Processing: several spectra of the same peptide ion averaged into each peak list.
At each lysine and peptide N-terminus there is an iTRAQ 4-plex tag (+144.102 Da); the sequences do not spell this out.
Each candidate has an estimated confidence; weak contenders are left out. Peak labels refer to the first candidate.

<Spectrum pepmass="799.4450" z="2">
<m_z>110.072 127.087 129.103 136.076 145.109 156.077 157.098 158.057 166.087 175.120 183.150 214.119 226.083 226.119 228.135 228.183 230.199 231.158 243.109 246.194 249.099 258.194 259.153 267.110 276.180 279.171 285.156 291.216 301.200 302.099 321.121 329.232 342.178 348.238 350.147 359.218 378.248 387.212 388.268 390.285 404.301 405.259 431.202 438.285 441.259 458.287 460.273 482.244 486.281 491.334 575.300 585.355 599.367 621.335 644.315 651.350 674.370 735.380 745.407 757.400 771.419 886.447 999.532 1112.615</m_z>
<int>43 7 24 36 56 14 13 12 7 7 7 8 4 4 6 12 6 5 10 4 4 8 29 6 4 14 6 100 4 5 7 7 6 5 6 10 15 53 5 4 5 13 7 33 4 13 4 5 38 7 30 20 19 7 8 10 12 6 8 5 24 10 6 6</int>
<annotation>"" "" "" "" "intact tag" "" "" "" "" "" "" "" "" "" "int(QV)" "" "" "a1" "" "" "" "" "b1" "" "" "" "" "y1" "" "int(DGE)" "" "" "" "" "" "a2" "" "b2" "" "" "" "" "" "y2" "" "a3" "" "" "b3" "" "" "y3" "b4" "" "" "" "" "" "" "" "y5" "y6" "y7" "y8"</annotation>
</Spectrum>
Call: NQVLIDGEFFK
Estimated probability: 99%
PTMs: only the fixed ones | Explained intensity: 49% | Stretches of unproven order: G7-E8

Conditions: The sample is from Plasmodium falciparum. MS2 fragmentation method: HCD.